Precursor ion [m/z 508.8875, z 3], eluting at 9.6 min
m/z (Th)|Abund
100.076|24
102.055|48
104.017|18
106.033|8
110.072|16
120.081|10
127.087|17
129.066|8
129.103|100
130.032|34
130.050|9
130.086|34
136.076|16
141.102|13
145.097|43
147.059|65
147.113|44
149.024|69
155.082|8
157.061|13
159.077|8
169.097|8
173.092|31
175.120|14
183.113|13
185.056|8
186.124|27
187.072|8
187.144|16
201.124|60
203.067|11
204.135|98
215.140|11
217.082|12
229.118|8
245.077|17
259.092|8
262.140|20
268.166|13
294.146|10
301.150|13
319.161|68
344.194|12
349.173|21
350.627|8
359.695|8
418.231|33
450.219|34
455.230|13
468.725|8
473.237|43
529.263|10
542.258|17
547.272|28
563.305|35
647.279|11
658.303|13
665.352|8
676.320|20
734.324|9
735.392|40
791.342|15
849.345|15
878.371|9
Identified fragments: y1+ 147.113, y2+ 204.135, y3+ 319.161, y4+ 418.231, y5+ 547.272, y6+ 676.320, y7+ 791.342, y8+ 878.371, b2+ 186.124, b4+ 344.194, b5+ 473.237, b6+ 647.279, b8+ 849.345, y1-H2O+ 129.103, y1-NH3+ 130.086, y3-H2O+ 301.150, y5-H2O+ 529.263, y6-H2O+ 658.303, b2-NH3+ 169.097, b5-H2O+ 455.230, imm E 102.055
Suggested sequence: KGTGEC[Propionamide]SDEEVDGK
Est. probability: 0.90
Other candidates: none close
Modified residues: propionamide on C6 | Molecular formula: C59H97N17O28S | Monoisotopic mass: 1523.6410 Da | Mass error: -0.2 ppm | Intensity explained: 44% | Bonds covered: 11 of 13 | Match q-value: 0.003 | From protein: Myosin-9 (PAL_GLEAN10015410, L5KG11) | Position in protein: 1958-1971

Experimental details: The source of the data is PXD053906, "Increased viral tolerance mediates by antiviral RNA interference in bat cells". Species of origin: Pteropus alecto. Sample conditions: strain: PaKi (bat kidney cell line); material: cell lysate immunoprecipitate; treatment: Sindbis virus (SINV-GFP) infection; dose: MOI 0.5; time: 24 h post infection; extract: J2 anti-dsRNA antibody pull-down. The proteins had been digested by trypsin. How were the spectra acquired? On Q Exactive HF, using HCD.